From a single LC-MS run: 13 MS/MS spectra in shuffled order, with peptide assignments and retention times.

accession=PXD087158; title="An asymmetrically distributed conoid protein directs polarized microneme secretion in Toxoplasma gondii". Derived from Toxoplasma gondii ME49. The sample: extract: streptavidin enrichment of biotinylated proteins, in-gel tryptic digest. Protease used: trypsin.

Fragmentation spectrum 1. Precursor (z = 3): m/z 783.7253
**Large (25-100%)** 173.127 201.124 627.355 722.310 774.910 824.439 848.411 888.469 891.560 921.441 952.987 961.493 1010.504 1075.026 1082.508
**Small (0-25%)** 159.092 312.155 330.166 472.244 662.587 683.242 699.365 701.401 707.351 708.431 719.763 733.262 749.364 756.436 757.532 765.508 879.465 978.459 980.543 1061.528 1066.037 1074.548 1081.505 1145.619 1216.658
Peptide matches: {"SLEDEQVFNAAALLVSDDREK": 0.99}
Identified fragments:
- 173.127: a2
- 201.124: b2
- 312.155: b3-18
- 330.166: b3
- 472.244: y8-18^2
- 774.910: y14^2
- 824.439: y15^2
- 848.411: y7
- 879.465: y16-18^2
- 888.469: y16^2
- 952.987: y17^2
- 961.493: y8
- 1010.504: y18^2
- 1075.026: y19^2
- 1145.619: y10
- 1216.658: y11
Retention time: 73.5 min

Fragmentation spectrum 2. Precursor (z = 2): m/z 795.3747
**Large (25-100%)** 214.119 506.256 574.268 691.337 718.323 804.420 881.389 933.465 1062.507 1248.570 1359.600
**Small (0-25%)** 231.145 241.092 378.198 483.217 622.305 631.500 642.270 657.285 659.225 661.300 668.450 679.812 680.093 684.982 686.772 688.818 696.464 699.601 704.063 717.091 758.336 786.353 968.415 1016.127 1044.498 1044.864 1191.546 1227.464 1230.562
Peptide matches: {"GGVQGEEELGQGAGSSK": 0.99}
Identified fragments:
- 214.119: b3
- 378.198: y4
- 506.256: y6
- 657.285: b7
- 679.812: y14-18^2
- 688.818: y14^2
- 691.337: y8
- 804.420: y9
- 933.465: y10
- 1044.498: y11-18
- 1062.507: y11
- 1191.546: y12
- 1230.562: y13-18
- 1248.570: y13
- 1359.600: y14-17
Another precursor seems to contribute: GGGGGGYGSGGSSYGSGGGSYGSGGGGGGGR (3+), giving y8 574.268, y9 661.300, y10 718.323, y11 881.389, y12 968.415
Retention time: 19.9 min

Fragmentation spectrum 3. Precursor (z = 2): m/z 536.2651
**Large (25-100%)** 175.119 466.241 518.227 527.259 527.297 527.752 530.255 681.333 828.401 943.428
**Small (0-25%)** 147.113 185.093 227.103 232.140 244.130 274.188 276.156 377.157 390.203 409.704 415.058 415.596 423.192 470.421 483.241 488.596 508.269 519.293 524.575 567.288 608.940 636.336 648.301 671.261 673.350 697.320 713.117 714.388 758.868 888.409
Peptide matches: {"KDFNTYGAR": 0.99}
Identified fragments:
- 175.119: y1
- 227.103: b2-17
- 244.130: b2
- 466.241: y4
- 527.259: precursor-18^2
- 527.752: precursor-17^2
- 567.288: y5
- 681.333: y6
- 828.401: y7
- 943.428: y8
Retention time: 12.2 min

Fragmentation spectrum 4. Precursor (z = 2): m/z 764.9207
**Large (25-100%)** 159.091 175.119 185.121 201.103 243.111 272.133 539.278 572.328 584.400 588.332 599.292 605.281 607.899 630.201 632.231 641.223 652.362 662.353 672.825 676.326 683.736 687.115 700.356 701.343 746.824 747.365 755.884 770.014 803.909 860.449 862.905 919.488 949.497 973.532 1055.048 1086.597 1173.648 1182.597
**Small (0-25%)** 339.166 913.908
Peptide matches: {"QNLSLLLAAAETER": 0.99}
Identified fragments:
- 175.119: y1
- 243.111: b2
- 339.166: b3-17
- 539.278: b5-17
- 652.362: b6-17
- 676.326: y6
- 747.365: y7
- 860.449: y8
- 973.532: y9
- 1173.648: y11
Retention time: 65.0 min

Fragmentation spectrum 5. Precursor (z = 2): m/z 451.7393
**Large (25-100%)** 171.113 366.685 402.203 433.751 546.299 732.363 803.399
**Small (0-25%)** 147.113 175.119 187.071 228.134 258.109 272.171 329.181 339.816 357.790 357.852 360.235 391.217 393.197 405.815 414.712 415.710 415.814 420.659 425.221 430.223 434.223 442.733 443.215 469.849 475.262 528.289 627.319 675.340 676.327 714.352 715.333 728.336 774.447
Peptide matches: {"VAGEADGRK": 0.99}
Identified fragments:
- 147.113: y1
- 171.113: b2
- 187.071: internal-GE
- 228.134: b3
- 258.109: internal-AGE
- 360.235: y3
- 366.685: y7^2
- 393.197: y8-18^2
- 402.203: y8^2
- 442.733: precursor-18^2
- 475.262: y4
- 528.289: y5-18
- 546.299: y5
- 675.340: y6
- 714.352: y7-18
- 715.333: y7-17
- 732.363: y7
- 803.399: y8
Retention time: 7.8 min

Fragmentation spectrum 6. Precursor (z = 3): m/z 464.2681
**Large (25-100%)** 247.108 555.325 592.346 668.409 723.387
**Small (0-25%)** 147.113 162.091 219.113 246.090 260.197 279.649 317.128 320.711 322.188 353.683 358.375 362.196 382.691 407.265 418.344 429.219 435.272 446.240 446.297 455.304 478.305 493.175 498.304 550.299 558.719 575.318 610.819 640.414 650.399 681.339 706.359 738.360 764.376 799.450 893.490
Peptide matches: {"VRIEGLMNAFLK": 0.99}
Identified fragments:
- 147.113: y1
- 219.113: internal-AF
- 246.090: internal-MN
- 260.197: y2
- 317.128: internal-MNA
- 353.683: y6-17^2
- 362.196: y6^2
- 407.265: y3
- 446.240: internal-NAFL
- 478.305: y4
- 498.304: b4
- 555.325: b5
- 575.318: y5-17
- 592.346: y5
- 640.414: a6
- 650.399: b6-18
- 668.409: b6
- 706.359: y6-17
- 723.387: y6
- 799.450: b7
- 893.490: y8
Retention time: 65.0 min

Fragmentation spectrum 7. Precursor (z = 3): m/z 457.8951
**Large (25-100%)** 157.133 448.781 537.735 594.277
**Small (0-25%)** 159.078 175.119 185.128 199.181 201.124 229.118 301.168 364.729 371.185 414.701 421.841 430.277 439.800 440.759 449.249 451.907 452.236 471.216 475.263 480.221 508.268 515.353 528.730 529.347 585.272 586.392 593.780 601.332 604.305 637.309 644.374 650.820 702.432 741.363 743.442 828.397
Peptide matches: {"ALLDMSHEATQR": 0.99}
Identified fragments:
- 157.133: a2
- 175.119: y1
- 185.128: b2
- 201.124: internal-LD-28
- 229.118: internal-LD
- 371.185: y6^2
- 414.701: y7^2
- 471.216: y8-18^2
- 475.263: y4
- 480.221: y8^2
- 528.730: y9-18^2
- 537.735: y9^2
- 585.272: y10-18^2
- 594.277: y10^2
- 604.305: y5
- 650.820: y11^2
- 741.363: y6
- 828.397: y7
Retention time: 29.9 min

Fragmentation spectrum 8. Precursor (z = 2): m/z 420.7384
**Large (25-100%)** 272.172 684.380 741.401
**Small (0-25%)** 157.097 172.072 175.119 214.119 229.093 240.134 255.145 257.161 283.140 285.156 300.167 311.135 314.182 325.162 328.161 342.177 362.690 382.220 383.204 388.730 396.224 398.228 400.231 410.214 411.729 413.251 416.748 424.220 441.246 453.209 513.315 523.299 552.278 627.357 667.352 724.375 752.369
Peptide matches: {"VGGNIQPR": 0.99}
Identified fragments:
- 157.097: b2
- 172.072: internal-GN
- 175.119: y1
- 214.119: b3
- 229.093: internal-GGN
- 255.145: y2-17
- 257.161: y4^2
- 272.172: y2
- 285.156: internal-GNI
- 300.167: a4
- 311.135: b4-17
- 314.182: y5^2
- 328.161: b4
- 342.177: internal-GGNI
- 362.690: y7-17^2
- 382.220: y3-18
- 383.204: y3-17
- 400.231: y3
- 411.729: precursor-18^2
- 413.251: a5
- 424.220: b5-17
- 441.246: b5
- 513.315: y4
- 552.278: b6-17
- 627.357: y5
- 667.352: y6-17
- 684.380: y6
- 724.375: y7-17
- 741.401: y7
Retention time: 11.6 min

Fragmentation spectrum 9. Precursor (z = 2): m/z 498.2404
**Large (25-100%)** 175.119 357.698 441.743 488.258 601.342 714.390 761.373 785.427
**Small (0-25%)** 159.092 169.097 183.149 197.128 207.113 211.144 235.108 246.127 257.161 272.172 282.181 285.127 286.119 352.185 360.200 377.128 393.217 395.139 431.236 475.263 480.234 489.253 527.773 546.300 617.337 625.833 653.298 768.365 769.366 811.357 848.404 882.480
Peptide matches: {"FSC(+57.02)LGAGGAR": 0.99}
Identified fragments:
- 175.119: y1
- 207.113: a2
- 235.108: b2
- 360.200: y4
- 377.128: b3-18
- 395.139: b3
- 431.236: y5
- 488.258: y6
- 601.342: y7
- 761.373: y8
- 848.404: y9
Retention time: 19.6 min

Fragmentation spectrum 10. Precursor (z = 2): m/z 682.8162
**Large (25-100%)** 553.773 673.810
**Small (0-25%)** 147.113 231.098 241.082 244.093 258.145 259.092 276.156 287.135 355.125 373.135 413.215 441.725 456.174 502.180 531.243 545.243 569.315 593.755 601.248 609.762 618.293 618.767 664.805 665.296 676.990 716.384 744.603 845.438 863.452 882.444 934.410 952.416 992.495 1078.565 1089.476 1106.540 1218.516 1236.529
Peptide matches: {"EENEFFRHEK": 0.99}
Identified fragments:
- 147.113: y1
- 231.098: a2
- 241.082: b2-18
- 244.093: internal-EN
- 258.145: y2-18
- 259.092: b2
- 276.156: y2
- 355.125: b3-18
- 373.135: b3
- 413.215: y3
- 502.180: b4
- 545.243: b8^2
- 553.773: y8^2
- 569.315: y4
- 601.248: b9-17^2
- 609.762: b9^2
- 618.293: y9^2
- 673.810: precursor-18^2
- 716.384: y5
- 845.438: y6-18
- 863.452: y6
- 934.410: b7-18
- 952.416: b7
- 992.495: y7
- 1089.476: b8
- 1106.540: y8
- 1218.516: b9
Retention time: 14.2 min

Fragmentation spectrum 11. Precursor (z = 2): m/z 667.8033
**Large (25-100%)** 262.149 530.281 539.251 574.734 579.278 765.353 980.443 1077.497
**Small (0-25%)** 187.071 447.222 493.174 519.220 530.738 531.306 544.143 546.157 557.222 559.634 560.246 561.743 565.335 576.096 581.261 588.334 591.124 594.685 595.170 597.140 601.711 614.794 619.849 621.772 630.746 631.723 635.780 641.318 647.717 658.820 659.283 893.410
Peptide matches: {"ADAPSQWSTESR": 0.99}
Identified fragments:
- 187.071: b2
- 262.149: y2
- 530.738: y9-17^2
- 539.251: y9^2
- 579.278: y5
- 659.283: precursor-17^2
- 765.353: y6
- 893.410: y7
- 980.443: y8
- 1077.497: y9
Retention time: 22.1 min

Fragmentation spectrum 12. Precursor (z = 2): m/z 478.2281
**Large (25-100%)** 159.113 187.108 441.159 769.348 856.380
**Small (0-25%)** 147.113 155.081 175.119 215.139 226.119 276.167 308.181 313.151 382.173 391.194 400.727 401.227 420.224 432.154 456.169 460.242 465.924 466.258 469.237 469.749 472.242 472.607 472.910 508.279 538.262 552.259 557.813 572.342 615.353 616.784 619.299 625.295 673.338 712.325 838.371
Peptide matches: {"VSGSSFSER": 0.99}
Identified fragments:
- 159.113: a2
- 175.119: y1
- 187.108: b2
- 226.119: b3-18
- 313.151: y5^2
- 391.194: y3
- 538.262: y4
- 625.295: y5
- 712.325: y6
- 769.348: y7
- 838.371: y8-18
- 856.380: y8
Retention time: 12.6 min

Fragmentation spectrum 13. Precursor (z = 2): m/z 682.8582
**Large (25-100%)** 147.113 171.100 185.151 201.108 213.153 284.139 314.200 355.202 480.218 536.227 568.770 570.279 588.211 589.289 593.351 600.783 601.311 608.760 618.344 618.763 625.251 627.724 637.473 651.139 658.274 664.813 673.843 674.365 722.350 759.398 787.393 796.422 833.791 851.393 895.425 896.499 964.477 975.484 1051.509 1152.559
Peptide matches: {"VLTSLEELAM(+15.99)SR": 0.99}
Identified fragments:
- 722.350: y6
- 787.393: y7-64
- 851.393: y7
- 964.477: y8
- 1051.509: y9
- 1152.559: y10
Retention time: 53.4 min